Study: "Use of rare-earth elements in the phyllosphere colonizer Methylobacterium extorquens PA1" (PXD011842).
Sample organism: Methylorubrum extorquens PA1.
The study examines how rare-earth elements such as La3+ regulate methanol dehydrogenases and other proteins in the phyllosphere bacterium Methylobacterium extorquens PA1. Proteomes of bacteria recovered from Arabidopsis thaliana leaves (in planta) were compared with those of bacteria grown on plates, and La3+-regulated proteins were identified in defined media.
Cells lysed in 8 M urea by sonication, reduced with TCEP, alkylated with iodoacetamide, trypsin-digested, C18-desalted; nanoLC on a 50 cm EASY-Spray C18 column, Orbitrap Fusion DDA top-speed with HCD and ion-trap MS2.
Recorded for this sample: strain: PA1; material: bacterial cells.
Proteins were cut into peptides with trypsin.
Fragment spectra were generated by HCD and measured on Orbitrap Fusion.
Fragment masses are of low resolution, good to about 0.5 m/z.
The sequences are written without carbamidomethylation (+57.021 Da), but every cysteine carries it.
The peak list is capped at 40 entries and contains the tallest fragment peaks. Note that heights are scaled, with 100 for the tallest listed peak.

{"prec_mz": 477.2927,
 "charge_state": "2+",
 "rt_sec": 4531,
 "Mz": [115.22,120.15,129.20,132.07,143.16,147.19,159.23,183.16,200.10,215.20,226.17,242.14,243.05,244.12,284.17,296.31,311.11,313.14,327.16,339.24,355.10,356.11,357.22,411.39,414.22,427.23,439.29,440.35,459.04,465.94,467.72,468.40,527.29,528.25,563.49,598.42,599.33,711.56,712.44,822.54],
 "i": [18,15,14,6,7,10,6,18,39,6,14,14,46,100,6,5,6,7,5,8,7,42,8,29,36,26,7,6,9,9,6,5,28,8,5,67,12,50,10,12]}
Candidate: [Carbamyl]-AQLAIGLPK [0.90]
PTMs: carbamylation on the N-terminus
Precursor mass error: +0.3 ppm
Share of listed intensity explained: 68%
Protein match: Triosephosphate isomerase (tpiA, A0A1S1P1P8)
Protein positions: 150-158
Species: Methylorubrum extorquens
Measured neutral mass: 952.571 Da
Stretches of unproven order: none
Assignments:
m/z 115.22: b1
m/z 147.19: y1
m/z 215.20: a2
m/z 226.17: y2-18
m/z 243.05: b2
m/z 244.12: y2
m/z 356.11: b3
m/z 357.22: y3
m/z 414.22: y4
m/z 427.23: b4
m/z 468.40: precursor-18^2
m/z 527.29: y5
m/z 528.25: y5+i
m/z 598.42: y6
m/z 599.33: y6+i
m/z 711.56: y7
m/z 712.44: y7+i
m/z 822.54: y8-17